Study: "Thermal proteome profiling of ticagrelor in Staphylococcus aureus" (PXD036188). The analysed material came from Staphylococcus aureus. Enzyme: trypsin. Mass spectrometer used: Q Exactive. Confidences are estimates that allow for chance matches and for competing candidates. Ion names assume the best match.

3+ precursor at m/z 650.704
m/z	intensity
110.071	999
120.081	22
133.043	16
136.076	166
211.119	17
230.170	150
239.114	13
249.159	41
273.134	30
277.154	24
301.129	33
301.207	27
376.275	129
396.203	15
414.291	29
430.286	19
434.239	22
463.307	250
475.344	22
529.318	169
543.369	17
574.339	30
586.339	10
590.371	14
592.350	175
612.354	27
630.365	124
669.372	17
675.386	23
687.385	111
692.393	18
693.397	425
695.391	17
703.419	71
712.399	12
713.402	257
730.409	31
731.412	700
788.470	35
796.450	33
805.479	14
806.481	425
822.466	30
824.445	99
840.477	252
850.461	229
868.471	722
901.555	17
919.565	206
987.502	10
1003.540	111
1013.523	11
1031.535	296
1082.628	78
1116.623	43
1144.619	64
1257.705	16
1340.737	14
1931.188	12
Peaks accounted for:
376.28 → y1 +K[TMT6plex]
463.31 → y2 +S
592.35 → y3 +E
693.40 → y4 +T
806.48 → y5 +L
919.57 → y6 +I
1082.63 → y7 +Y
301.21 → b1 +[TMT6plex]-A
414.29 → b2 +L
529.32 → b3 +D
630.37 → b4 +T
731.41 → b5 +T
868.47 → b6 +H
1031.54 → b7 +Y
1144.62 → b8 +I
1257.71 → b9 +L
574.34 → y3-H2O
675.39 → y4-H2O
788.47 → y5-H2O
901.56 → y6-H2O
612.35 → b4-H2O
713.40 → b5-H2O
850.46 → b6-H2O
1013.52 → b7-H2O
1340.74 → b10-H2O
703.42 → a5
840.48 → a6
1003.54 → a7
1116.62 → a8
211.12 → int. TH-CO
239.11 → int. TH
249.16 → int. YI-CO
273.13 → int. HY-CO
277.15 → int. YI
301.13 → int. HY
110.07 → imm H
136.08 → imm Y
230.17 → cleaved tag
Top candidate: [TMT6plex]-ALDTTHYILTESK[TMT6plex]
Assignment confidence: very high
Molecular formula: C82[13C]8H146N18[15N]2O27 | Calculated mass: 1949.0875 Da | Backbone bonds with an ion: 12 of 12 | Protein: 2,3-bisphosphoglycerate-dependent phosphoglycerate mutase (gpmA, P65708) | Position in protein: 61-73 | Species: Staphylococcus aureus